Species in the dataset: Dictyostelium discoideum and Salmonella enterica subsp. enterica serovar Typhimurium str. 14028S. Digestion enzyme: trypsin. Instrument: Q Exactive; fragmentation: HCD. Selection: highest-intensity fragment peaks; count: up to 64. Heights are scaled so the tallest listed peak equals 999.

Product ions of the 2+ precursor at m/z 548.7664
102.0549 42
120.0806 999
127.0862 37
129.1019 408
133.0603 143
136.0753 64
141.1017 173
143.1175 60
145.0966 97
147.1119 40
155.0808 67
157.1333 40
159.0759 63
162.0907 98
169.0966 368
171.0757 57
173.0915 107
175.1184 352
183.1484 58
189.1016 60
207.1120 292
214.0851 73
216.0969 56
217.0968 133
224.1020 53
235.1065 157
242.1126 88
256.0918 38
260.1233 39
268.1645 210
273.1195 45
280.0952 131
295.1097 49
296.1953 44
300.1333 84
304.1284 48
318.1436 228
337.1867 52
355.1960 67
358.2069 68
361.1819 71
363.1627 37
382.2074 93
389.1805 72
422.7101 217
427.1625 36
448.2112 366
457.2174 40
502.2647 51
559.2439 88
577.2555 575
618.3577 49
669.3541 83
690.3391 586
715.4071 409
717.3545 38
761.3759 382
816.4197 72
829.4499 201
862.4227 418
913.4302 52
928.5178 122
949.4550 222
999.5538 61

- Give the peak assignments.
  imm. E at 102.05 | imm. F at 120.08 | TA-CO internal at 145.10 | TA-H2O internal at 155.08 | SA internal at 159.08 | TA internal at 173.09 | y1 at 175.12 | a2 at 207.11 | b2-H2O at 217.10 | b2 at 235.11 | STA-H2O internal at 242.11 | STA internal at 260.12 | y2-NH3 at 273.12 | b3-H2O at 318.14 | y3 at 361.18 | b4-H2O at 389.18 | y8-H2O++ at 422.71 | y4 at 448.21 | b5-H2O at 502.26 | y5-H2O at 559.24 | y5 at 577.26 | y6 at 690.34 | y7 at 761.38 | y8 at 862.42 | y9 at 949.46

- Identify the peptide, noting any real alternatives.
  FSTALESADR - very strong, 99%